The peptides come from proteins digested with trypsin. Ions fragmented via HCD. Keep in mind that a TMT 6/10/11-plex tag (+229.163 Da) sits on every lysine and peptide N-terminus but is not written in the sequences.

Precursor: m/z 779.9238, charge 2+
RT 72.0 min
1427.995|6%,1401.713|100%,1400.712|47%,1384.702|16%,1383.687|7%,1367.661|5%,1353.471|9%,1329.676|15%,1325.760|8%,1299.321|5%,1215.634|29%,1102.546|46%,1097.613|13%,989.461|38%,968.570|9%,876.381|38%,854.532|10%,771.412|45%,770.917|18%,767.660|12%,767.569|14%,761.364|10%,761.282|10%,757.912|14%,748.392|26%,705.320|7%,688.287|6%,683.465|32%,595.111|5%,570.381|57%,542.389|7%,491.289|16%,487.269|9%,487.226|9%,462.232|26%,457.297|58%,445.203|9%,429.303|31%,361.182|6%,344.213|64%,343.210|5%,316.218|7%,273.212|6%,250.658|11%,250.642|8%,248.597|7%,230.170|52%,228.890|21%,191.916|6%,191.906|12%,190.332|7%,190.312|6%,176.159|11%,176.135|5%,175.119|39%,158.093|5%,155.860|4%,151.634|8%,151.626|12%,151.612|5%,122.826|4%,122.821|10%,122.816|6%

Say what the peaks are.
175.12 = y1, 361.18 = y3, 462.23 = y4, 705.32 = y6, 876.38 = y8, 989.46 = y9, 1102.55 = y10, 1215.63 = y11, 344.21 = b1, 457.30 = b2, 570.38 = b3, 683.47 = b4, 854.53 = b6, 968.57 = b7, 1097.61 = b8, 158.09 = y1-17, 445.20 = y4-17, 688.29 = y6-17, 316.22 = a1, 429.30 = a2, 542.39 = a3, 770.92 = precursor-18^2, 771.41 = precursor-17^2, 230.17 = cleaved tag

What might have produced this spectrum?
NIILGNNETGER, probability 0.99

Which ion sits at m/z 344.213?
Peak m/z 344.213 -> b1: the first residue (N), charge 1+.